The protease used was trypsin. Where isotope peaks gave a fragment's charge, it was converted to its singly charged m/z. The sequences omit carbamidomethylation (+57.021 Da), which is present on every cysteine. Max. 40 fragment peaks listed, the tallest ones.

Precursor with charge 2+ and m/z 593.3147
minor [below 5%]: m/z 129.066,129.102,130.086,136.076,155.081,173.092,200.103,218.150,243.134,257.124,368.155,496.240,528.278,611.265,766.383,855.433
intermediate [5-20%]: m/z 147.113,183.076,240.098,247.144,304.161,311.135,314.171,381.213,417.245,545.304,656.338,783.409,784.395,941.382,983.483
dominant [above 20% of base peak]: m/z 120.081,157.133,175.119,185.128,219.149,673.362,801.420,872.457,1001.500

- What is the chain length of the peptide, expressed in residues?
  The peptide has 10 residues.

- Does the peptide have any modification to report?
  No.

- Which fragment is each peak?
  175.119 [y1] | 304.161 [y2] | 417.245 [y3] | 545.304 [y4] | 673.362 [y5] | 801.420 [y6] | 872.457 [y7] | 1001.500 [y8] | 185.128 [b2] | 314.171 [b3] | 528.278 [y4-17] | 656.338 [y5-17] | 783.409 [y6-18] | 784.395 [y6-17] | 855.433 [y7-17] | 983.483 [y8-18] | 496.240 [b5-17] | 157.133 [a2] | 200.103 [int AQ] | 243.134 [int IE] | 257.124 [int QQ]

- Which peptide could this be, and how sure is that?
  1) AIEAQQQLER (0.99)

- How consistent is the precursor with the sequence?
  The m/z calculates to 593.3148, so the error is -0.1 ppm.

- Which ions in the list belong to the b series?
  b2 and b3.

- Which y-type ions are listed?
  y1, y2, y3, y4, y5, y6, y7 and y8.